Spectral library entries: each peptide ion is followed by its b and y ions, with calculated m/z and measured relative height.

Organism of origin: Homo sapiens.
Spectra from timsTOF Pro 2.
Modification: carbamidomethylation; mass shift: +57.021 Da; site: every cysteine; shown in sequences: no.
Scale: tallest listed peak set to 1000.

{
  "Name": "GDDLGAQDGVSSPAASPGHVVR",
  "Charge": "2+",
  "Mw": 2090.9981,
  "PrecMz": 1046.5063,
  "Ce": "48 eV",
  "peaks": [
  {"Mz": 458.1881, "h": 438, "label": "b5"},
  {"Mz": 529.2253, "h": 332, "label": "b6"},
  {"Mz": 657.2839, "h": 135, "label": "b7"},
  {"Mz": 664.3889, "h": 1000, "label": "y6"},
  {"Mz": 751.4210, "h": 730, "label": "y7"},
  {"Mz": 772.3108, "h": 421, "label": "b8"},
  {"Mz": 829.3323, "h": 287, "label": "b9"},
  {"Mz": 928.4007, "h": 303, "label": "b10"},
  {"Mz": 990.5479, "h": 511, "label": "y10"},
  {"Mz": 1015.4327, "h": 590, "label": "b11"},
  {"Mz": 1077.5800, "h": 191, "label": "y11"},
  {"Mz": 1102.4647, "h": 197, "label": "b12"},
  {"Mz": 1164.6119, "h": 185, "label": "y12"},
  {"Mz": 1435.7288, "h": 264, "label": "y15"}
]
}

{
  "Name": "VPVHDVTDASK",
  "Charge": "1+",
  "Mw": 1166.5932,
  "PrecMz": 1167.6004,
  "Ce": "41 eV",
  "peaks": [
  {"Mz": 548.2827, "h": 861, "label": "b5"},
  {"Mz": 735.3519, "h": 444, "label": "y7"},
  {"Mz": 872.4108, "h": 815, "label": "y8"},
  {"Mz": 934.4629, "h": 380, "label": "b9"},
  {"Mz": 971.4792, "h": 1000, "label": "y9"}
]
}

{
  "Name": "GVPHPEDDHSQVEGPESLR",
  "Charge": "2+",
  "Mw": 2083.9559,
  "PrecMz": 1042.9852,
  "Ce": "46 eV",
  "peaks": [
  {"Mz": 391.2088, "h": 667, "label": "b4"},
  {"Mz": 658.3519, "h": 602, "label": "y6"},
  {"Mz": 847.3581, "h": 556, "label": "b8"},
  {"Mz": 984.4170, "h": 1000, "label": "b9"},
  {"Mz": 1468.6663, "h": 546, "label": "y13"}
]
}

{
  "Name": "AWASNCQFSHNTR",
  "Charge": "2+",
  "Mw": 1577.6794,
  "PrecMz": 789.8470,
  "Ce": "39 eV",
  "peaks": [
  {"Mz": 258.1237, "h": 1000, "label": "b2"},
  {"Mz": 329.1608, "h": 443, "label": "b3"},
  {"Mz": 390.2096, "h": 289, "label": "y3"},
  {"Mz": 416.1928, "h": 354, "label": "b4"},
  {"Mz": 527.2685, "h": 427, "label": "y4"},
  {"Mz": 530.2358, "h": 528, "label": "b5"},
  {"Mz": 614.3005, "h": 634, "label": "y5"},
  {"Mz": 690.2664, "h": 248, "label": "b6"},
  {"Mz": 761.3689, "h": 342, "label": "y6"},
  {"Mz": 889.4275, "h": 516, "label": "y7"},
  {"Mz": 1049.4581, "h": 386, "label": "y8"},
  {"Mz": 1163.5011, "h": 333, "label": "y9"},
  {"Mz": 1250.5331, "h": 175, "label": "y10"},
  {"Mz": 1303.5272, "h": 98, "label": "b11"},
  {"Mz": 1321.5702, "h": 272, "label": "y11"}
]
}

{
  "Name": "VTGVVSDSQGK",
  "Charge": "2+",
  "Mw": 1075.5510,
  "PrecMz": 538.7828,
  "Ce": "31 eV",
  "peaks": [
  {"Mz": 258.1448, "h": 541, "label": "b3"},
  {"Mz": 332.1928, "h": 518, "label": "y3"},
  {"Mz": 419.2249, "h": 1000, "label": "y4"},
  {"Mz": 534.2518, "h": 374, "label": "y5"},
  {"Mz": 621.2839, "h": 392, "label": "y6"},
  {"Mz": 720.3522, "h": 964, "label": "y7"},
  {"Mz": 819.4207, "h": 464, "label": "y8"},
  {"Mz": 876.4421, "h": 613, "label": "y9"},
  {"Mz": 977.4898, "h": 266, "label": "y10"}
]
}

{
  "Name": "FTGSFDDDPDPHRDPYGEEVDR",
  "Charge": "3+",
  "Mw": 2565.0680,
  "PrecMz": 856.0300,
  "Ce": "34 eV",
  "peaks": [
  {"Mz": 249.1234, "h": 181, "label": "b2"},
  {"Mz": 393.1768, "h": 338, "label": "b4"},
  {"Mz": 540.2453, "h": 295, "label": "b5"},
  {"Mz": 618.2862, "h": 690, "label": "y10^2"},
  {"Mz": 647.2995, "h": 229, "label": "y5"},
  {"Mz": 655.2722, "h": 195, "label": "b6"},
  {"Mz": 735.3420, "h": 1000, "label": "y12^2"},
  {"Mz": 801.8264, "h": 386, "label": "b14^2"},
  {"Mz": 841.3819, "h": 800, "label": "y14^2"},
  {"Mz": 850.3528, "h": 386, "label": "b15^2"},
  {"Mz": 885.3261, "h": 638, "label": "b8"},
  {"Mz": 898.8953, "h": 853, "label": "y15^2"},
  {"Mz": 956.4088, "h": 462, "label": "y16^2"},
  {"Mz": 964.4371, "h": 400, "label": "y8"},
  {"Mz": 1013.9223, "h": 676, "label": "y17^2"},
  {"Mz": 1087.4565, "h": 757, "label": "y18^2"},
  {"Mz": 1097.4058, "h": 467, "label": "b10"},
  {"Mz": 1159.4833, "h": 367, "label": "y20^2"},
  {"Mz": 1210.0071, "h": 443, "label": "y21^2"}
]
}

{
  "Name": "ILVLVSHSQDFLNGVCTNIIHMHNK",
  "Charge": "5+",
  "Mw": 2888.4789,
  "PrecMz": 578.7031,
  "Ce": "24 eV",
  "peaks": [
  {"Mz": 227.1754, "h": 219, "label": "b2"},
  {"Mz": 326.2438, "h": 184, "label": "b3"},
  {"Mz": 439.3279, "h": 226, "label": "b4"},
  {"Mz": 503.7662, "h": 259, "label": "y8^2"},
  {"Mz": 529.2551, "h": 208, "label": "y4"},
  {"Mz": 538.3963, "h": 186, "label": "b5"},
  {"Mz": 546.8060, "h": 316, "label": "b10^2"},
  {"Mz": 620.3402, "h": 500, "label": "b11^2"},
  {"Mz": 634.3054, "h": 1000, "label": "y10^2"},
  {"Mz": 666.3140, "h": 243, "label": "y5"},
  {"Mz": 676.8823, "h": 208, "label": "b12^2"},
  {"Mz": 712.3503, "h": 355, "label": "y12^2"},
  {"Mz": 733.9037, "h": 344, "label": "b13^2"},
  {"Mz": 762.4145, "h": 401, "label": "b14^2"},
  {"Mz": 769.3718, "h": 465, "label": "y13^2"},
  {"Mz": 825.9138, "h": 213, "label": "y14^2"},
  {"Mz": 892.4822, "h": 221, "label": "y7"},
  {"Mz": 956.9615, "h": 268, "label": "y16^2"},
  {"Mz": 977.5778, "h": 162, "label": "b9"},
  {"Mz": 1006.5251, "h": 151, "label": "y8"},
  {"Mz": 1092.6047, "h": 235, "label": "b10"},
  {"Mz": 1239.6732, "h": 276, "label": "b11"}
]
}

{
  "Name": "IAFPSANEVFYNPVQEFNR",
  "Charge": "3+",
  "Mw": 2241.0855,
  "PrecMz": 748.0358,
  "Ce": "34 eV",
  "peaks": [
  {"Mz": 565.2729, "h": 491, "label": "y4"},
  {"Mz": 693.3315, "h": 746, "label": "y5"},
  {"Mz": 792.3999, "h": 356, "label": "y6"},
  {"Mz": 830.4043, "h": 542, "label": "b8"},
  {"Mz": 889.4526, "h": 1000, "label": "y7"},
  {"Mz": 929.4727, "h": 763, "label": "b9"},
  {"Mz": 1076.5411, "h": 669, "label": "b10"}
]
}

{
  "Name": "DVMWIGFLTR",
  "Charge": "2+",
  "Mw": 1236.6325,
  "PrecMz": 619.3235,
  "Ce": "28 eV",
  "peaks": [
  {"Mz": 276.1666, "h": 813, "label": "y2"},
  {"Mz": 536.3191, "h": 1000, "label": "y4"},
  {"Mz": 593.3406, "h": 513, "label": "y5"},
  {"Mz": 706.4246, "h": 615, "label": "y6"},
  {"Mz": 892.5040, "h": 690, "label": "y7"},
  {"Mz": 1023.5444, "h": 668, "label": "y8"}
]
}

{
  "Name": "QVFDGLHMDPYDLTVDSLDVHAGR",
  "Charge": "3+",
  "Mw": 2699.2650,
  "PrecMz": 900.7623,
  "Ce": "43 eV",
  "peaks": [
  {"Mz": 384.2116, "h": 521, "label": "y7^2"},
  {"Mz": 440.2365, "h": 593, "label": "y4"},
  {"Mz": 522.2344, "h": 623, "label": "b9^2"},
  {"Mz": 539.3049, "h": 263, "label": "y5"},
  {"Mz": 585.2991, "h": 347, "label": "y11^2"},
  {"Mz": 652.2924, "h": 165, "label": "b11^2"},
  {"Mz": 654.3318, "h": 254, "label": "y6"},
  {"Mz": 709.8059, "h": 191, "label": "b12^2"},
  {"Mz": 766.3480, "h": 259, "label": "b13^2"},
  {"Mz": 767.4159, "h": 437, "label": "y7"},
  {"Mz": 797.3940, "h": 263, "label": "b7"},
  {"Mz": 854.4479, "h": 242, "label": "y8"},
  {"Mz": 923.9194, "h": 97, "label": "b16^2"},
  {"Mz": 952.4464, "h": 453, "label": "y17^2"},
  {"Mz": 969.4749, "h": 1000, "label": "y9"},
  {"Mz": 1020.9758, "h": 356, "label": "y18^2"},
  {"Mz": 1068.5432, "h": 89, "label": "y10"},
  {"Mz": 1169.5909, "h": 373, "label": "y11"},
  {"Mz": 1303.5776, "h": 377, "label": "b11"}
]
}

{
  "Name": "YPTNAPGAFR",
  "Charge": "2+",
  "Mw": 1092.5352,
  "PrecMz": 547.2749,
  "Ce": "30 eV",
  "peaks": [
  {"Mz": 322.1874, "h": 345, "label": "y2"},
  {"Mz": 393.2245, "h": 336, "label": "y3"},
  {"Mz": 450.2459, "h": 315, "label": "y4"},
  {"Mz": 476.2140, "h": 327, "label": "b4"},
  {"Mz": 547.2511, "h": 200, "label": "b5"},
  {"Mz": 547.2987, "h": 379, "label": "y5"},
  {"Mz": 618.3358, "h": 288, "label": "y6"},
  {"Mz": 732.3787, "h": 933, "label": "y7"},
  {"Mz": 772.3624, "h": 367, "label": "b8"},
  {"Mz": 833.4265, "h": 1000, "label": "y8"},
  {"Mz": 919.4308, "h": 260, "label": "b9"},
  {"Mz": 930.4792, "h": 258, "label": "y9"}
]
}

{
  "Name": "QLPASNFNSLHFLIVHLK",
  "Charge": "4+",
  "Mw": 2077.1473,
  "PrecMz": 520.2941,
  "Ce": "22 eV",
  "peaks": [
  {"Mz": 397.2558, "h": 385, "label": "y3"},
  {"Mz": 410.2398, "h": 288, "label": "b4"},
  {"Mz": 496.3242, "h": 252, "label": "y4"},
  {"Mz": 497.2718, "h": 344, "label": "b5"},
  {"Mz": 503.8135, "h": 385, "label": "y8^2"},
  {"Mz": 560.3555, "h": 668, "label": "y9^2"},
  {"Mz": 603.8715, "h": 458, "label": "y10^2"},
  {"Mz": 609.4083, "h": 186, "label": "y5"},
  {"Mz": 611.3148, "h": 366, "label": "b6"},
  {"Mz": 660.8929, "h": 1000, "label": "y11^2"},
  {"Mz": 678.8384, "h": 395, "label": "b12^2"},
  {"Mz": 722.4923, "h": 809, "label": "y6"},
  {"Mz": 734.4272, "h": 484, "label": "y12^2"},
  {"Mz": 735.3804, "h": 245, "label": "b13^2"},
  {"Mz": 758.3832, "h": 329, "label": "b7"},
  {"Mz": 791.4487, "h": 237, "label": "y13^2"},
  {"Mz": 834.9647, "h": 446, "label": "y14^2"},
  {"Mz": 869.5607, "h": 167, "label": "y7"},
  {"Mz": 870.4832, "h": 458, "label": "y15^2"},
  {"Mz": 1006.6196, "h": 211, "label": "y8"},
  {"Mz": 1320.7787, "h": 203, "label": "y11"}
]
}

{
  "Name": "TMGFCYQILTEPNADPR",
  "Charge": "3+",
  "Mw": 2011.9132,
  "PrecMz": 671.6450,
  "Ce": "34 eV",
  "peaks": [
  {"Mz": 272.1717, "h": 1000, "label": "y2"},
  {"Mz": 335.1694, "h": 710, "label": "y6^2"},
  {"Mz": 437.1853, "h": 457, "label": "b4"},
  {"Mz": 458.2358, "h": 605, "label": "y4"},
  {"Mz": 572.2787, "h": 500, "label": "y5"},
  {"Mz": 597.2159, "h": 469, "label": "b5"},
  {"Mz": 669.3315, "h": 920, "label": "y6"},
  {"Mz": 798.3741, "h": 661, "label": "y7"},
  {"Mz": 888.3379, "h": 216, "label": "b7"},
  {"Mz": 899.4218, "h": 395, "label": "y8"},
  {"Mz": 1001.4219, "h": 259, "label": "b8"},
  {"Mz": 1012.5058, "h": 302, "label": "y9"},
  {"Mz": 1125.5898, "h": 364, "label": "y10"}
]
}